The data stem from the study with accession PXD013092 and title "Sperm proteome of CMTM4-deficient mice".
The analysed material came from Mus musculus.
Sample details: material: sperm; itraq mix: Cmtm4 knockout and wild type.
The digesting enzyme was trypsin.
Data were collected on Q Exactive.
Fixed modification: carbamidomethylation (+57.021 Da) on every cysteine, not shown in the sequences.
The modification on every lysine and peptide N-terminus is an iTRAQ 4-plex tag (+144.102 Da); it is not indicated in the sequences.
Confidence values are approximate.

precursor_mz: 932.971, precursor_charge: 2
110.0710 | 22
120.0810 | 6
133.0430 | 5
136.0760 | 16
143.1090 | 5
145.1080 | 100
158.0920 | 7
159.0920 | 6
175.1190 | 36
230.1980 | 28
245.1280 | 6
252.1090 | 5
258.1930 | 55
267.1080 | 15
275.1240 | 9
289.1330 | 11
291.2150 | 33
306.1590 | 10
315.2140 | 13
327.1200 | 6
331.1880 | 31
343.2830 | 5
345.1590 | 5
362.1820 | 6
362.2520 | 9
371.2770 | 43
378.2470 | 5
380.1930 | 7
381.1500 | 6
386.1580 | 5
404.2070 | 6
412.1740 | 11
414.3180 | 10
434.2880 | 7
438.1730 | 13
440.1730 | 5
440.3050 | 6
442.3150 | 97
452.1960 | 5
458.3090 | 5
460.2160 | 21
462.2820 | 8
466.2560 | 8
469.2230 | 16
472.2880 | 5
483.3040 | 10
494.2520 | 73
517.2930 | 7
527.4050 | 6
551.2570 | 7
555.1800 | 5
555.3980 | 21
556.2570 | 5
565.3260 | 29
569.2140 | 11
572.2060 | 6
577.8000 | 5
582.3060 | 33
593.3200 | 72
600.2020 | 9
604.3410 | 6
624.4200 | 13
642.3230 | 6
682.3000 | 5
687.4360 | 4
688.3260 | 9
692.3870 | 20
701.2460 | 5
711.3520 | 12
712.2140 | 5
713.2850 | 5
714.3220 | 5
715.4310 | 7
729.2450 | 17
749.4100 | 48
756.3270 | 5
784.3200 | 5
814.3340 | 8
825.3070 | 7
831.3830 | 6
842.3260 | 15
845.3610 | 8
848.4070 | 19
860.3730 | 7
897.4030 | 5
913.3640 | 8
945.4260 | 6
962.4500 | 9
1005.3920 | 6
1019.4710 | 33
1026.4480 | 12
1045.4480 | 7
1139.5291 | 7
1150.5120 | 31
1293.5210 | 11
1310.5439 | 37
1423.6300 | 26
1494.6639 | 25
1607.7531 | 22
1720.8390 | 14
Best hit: ILALCMGNHELYMR (99%)
Calculated mass: 1863.9280 Da
Explained intensity: 55%
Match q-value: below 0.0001
Order not shown by the fragments: none
Fragment assignments:
m/z 175.1190: y1 +R
m/z 306.1590: y2 +M
m/z 469.2230: y3 +Y
m/z 582.3060: y4 +L
m/z 711.3520: y5 +E
m/z 848.4070: y6 +H
m/z 962.4500: y7 +N
m/z 1019.4710: y8 +G
m/z 1150.5120: y9 +M
m/z 1310.5439: y10 +C
m/z 1423.6300: y11 +L
m/z 1494.6639: y12 +A
m/z 1607.7531: y13 +L
m/z 258.1930: b1 +I
m/z 371.2770: b2 +L
m/z 442.3150: b3 +A
m/z 555.3980: b4 +L
m/z 715.4310: b5 +C
m/z 577.8000: b9²⁺
m/z 642.3230: b10²⁺ +E
m/z 158.0920: y1-NH3
m/z 289.1330: y2-NH3
m/z 452.1960: y3-NH3
m/z 831.3830: y6-NH3
m/z 945.4260: y7-NH3
m/z 1293.5210: y10-NH3
m/z 230.1980: a1
m/z 343.2830: a2
m/z 414.3180: a3
m/z 527.4050: a4
m/z 687.4360: a5
m/z 252.1090: NH internal
m/z 267.1080: HE internal
m/z 345.1590: ALC internal
m/z 362.1820: HEL-H2O internal
m/z 380.1930: HEL internal
m/z 381.1500: NHE internal
m/z 438.1730: GNHE internal
m/z 440.1730: MGNH internal
m/z 110.0710: immonium H
m/z 133.0430: immonium C(cam)
m/z 136.0760: immonium Y
m/z 145.1080: whole tag